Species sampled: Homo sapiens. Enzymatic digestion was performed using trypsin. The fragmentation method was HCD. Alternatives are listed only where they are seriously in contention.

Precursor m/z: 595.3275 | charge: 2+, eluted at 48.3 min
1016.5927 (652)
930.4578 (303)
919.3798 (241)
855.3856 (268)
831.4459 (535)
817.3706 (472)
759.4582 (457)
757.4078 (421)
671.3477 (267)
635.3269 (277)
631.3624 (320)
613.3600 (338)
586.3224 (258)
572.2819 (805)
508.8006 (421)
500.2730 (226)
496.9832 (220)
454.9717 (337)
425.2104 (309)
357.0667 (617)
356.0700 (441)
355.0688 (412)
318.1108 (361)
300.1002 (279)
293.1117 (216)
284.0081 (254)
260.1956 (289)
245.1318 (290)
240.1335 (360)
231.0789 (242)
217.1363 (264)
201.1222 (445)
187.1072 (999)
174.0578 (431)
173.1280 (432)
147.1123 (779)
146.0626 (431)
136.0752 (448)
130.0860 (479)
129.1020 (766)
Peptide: [Acetyl]-MGSLKEELLK - confident
Precursor mass error: -1.6 ppm | Organism: Homo sapiens | Order taken from the database: none
Ions assigned:
1016.5927 (652) <y9>
930.4578 (303) <b8>
919.3798 (241) <n/a>
855.3856 (268) <n/a>
831.4459 (535) <n/a>
817.3706 (472) <b7>
759.4582 (457) <y6>
757.4078 (421) <n/a>
671.3477 (267) <n/a>
635.3269 (277) <n/a>
631.3624 (320) <y5>
613.3600 (338) <n/a>
586.3224 (258) <parent-H2O(2+)>
572.2819 (805) <n/a>
508.8006 (421) <y9(2+)>
500.2730 (226) <int LKEE>
496.9832 (220) <n/a>
454.9717 (337) <n/a>
425.2104 (309) <n/a>
357.0667 (617) <n/a>
356.0700 (441) <n/a>
355.0688 (412) <n/a>
318.1108 (361) <b3>
300.1002 (279) <b3-H2O>
293.1117 (216) <n/a>
284.0081 (254) <n/a>
260.1956 (289) <y2>
245.1318 (290) <n/a>
240.1335 (360) <n/a>
231.0789 (242) <b2>
217.1363 (264) <n/a>
201.1222 (445) <n/a>
187.1072 (999) <n/a>
174.0578 (431) <b1>
173.1280 (432) <n/a>
147.1123 (779) <y1>
146.0626 (431) <a1>
136.0752 (448) <n/a>
130.0860 (479) <y1-NH3>
129.1020 (766) <y1-H2O>